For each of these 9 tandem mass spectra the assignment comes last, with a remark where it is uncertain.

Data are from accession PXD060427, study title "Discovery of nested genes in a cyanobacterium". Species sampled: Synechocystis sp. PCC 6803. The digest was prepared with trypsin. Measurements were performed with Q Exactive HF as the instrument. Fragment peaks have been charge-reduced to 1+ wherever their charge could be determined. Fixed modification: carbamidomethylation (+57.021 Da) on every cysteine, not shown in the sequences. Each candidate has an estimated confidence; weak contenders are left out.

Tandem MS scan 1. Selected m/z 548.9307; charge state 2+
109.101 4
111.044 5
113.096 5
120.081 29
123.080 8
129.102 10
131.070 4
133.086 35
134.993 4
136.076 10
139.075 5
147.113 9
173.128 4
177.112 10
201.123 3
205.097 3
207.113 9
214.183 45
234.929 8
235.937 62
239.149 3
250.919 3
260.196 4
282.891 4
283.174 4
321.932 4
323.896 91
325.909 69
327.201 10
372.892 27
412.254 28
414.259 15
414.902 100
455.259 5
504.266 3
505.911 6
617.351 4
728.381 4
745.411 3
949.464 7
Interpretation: no confident match

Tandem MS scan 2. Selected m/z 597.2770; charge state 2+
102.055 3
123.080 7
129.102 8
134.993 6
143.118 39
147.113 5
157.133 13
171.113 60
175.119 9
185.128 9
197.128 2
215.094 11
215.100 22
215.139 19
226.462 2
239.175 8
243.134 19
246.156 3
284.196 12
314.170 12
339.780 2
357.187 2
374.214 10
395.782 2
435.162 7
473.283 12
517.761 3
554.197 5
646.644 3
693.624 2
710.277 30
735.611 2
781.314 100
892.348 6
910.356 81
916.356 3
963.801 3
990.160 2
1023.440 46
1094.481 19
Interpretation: not identified

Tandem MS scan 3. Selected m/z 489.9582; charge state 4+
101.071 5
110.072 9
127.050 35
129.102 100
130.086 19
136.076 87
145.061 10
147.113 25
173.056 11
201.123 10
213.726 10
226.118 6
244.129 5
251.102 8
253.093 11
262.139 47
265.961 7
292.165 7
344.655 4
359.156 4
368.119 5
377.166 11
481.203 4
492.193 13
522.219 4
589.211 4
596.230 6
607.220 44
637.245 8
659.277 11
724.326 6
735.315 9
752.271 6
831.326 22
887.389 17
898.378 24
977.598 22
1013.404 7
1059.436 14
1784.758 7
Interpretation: unidentified

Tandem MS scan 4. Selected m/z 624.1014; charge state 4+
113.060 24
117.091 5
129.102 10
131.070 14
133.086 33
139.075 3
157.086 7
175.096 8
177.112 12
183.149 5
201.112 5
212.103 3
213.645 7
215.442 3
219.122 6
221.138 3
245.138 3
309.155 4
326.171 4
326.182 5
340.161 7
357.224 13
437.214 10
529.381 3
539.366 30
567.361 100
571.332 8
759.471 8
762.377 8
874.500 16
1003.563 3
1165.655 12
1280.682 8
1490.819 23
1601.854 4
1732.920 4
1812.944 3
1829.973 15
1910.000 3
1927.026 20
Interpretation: not identified

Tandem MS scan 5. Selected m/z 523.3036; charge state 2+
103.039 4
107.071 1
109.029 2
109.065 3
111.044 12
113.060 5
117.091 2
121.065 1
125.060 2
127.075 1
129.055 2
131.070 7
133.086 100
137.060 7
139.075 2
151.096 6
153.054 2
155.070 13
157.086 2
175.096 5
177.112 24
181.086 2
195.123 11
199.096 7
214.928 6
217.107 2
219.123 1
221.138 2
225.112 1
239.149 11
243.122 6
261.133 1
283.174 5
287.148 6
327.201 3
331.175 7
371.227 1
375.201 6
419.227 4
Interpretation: unassigned

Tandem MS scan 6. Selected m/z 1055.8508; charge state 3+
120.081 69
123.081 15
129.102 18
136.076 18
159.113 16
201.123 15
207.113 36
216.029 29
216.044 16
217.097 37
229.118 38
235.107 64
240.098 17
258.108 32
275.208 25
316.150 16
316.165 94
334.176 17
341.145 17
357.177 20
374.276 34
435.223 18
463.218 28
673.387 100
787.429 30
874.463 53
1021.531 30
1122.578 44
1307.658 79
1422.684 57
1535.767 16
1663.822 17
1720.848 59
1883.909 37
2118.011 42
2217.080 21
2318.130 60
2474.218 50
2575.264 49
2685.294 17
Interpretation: FSVEQTGVTVSFYGGALDGQTFSNPSDVKK (high)
Elemental formula: C141H213N35O48
Monoisotopic mass: 3164.5302 Da
Explained intensity: 94%
Peak annotations: 120.081 is imm F, 129.102 is y(1)-H2O, 136.076 is imm Y, 201.123 is internal VT, 207.113 is a(2), 217.097 is b(2)-H2O, 229.118 is internal VE, 235.107 is b(2), 240.098 is internal EQ-H2O, 258.108 is internal EQ, 275.208 is y(2), 316.150 is internal SVE, 316.165 is b(3)-H2O, 334.176 is b(3), 357.177 is internal VEQ, 374.276 is y(3), 435.223 is a(4), 463.218 is b(4), 673.387 is y(6), 787.429 is y(7), 874.463 is y(8), 1021.531 is y(9), 1122.578 is y(10), 1307.658 is y(12), 1422.684 is y(13), 1535.767 is y(14), 1663.822 is y(16), 1720.848 is y(17), 1883.909 is y(18), 2118.011 is y(20), 2217.080 is y(21), 2318.130 is y(22), 2474.218 is y(24), 2575.264 is y(25), 2685.294 is y(26)-H2O

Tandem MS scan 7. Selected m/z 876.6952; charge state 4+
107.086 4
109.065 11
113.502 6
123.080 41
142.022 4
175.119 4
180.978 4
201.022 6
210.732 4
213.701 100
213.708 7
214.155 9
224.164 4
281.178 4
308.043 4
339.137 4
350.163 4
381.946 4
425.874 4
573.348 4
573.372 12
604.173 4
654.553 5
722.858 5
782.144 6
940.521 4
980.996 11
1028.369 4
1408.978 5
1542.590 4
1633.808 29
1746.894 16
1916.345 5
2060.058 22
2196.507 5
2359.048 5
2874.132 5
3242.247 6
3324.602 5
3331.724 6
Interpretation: QLVCHGHITVNGQVVDIPSYQCRPGDIVSVR (low)
Peak annotations: 175.119 is y(1), 214.155 is a(2), 573.372 is y(5), 722.858 is b(13) 2+, 980.996 is y(17) 2+, 1633.808 is y(14), 1746.894 is y(15), 2060.058 is y(18)

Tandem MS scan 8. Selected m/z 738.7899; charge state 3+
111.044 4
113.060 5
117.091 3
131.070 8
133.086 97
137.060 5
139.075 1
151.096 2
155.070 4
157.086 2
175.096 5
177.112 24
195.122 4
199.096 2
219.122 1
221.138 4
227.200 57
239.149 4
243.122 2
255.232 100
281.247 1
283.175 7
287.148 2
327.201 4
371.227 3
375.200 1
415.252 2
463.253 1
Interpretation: unknown

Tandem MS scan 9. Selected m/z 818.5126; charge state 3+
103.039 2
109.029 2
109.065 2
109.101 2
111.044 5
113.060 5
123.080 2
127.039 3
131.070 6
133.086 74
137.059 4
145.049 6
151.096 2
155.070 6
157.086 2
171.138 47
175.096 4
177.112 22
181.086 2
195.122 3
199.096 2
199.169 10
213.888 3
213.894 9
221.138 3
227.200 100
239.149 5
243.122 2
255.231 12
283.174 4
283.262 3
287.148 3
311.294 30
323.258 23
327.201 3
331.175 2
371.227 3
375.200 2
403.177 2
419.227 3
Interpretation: unassigned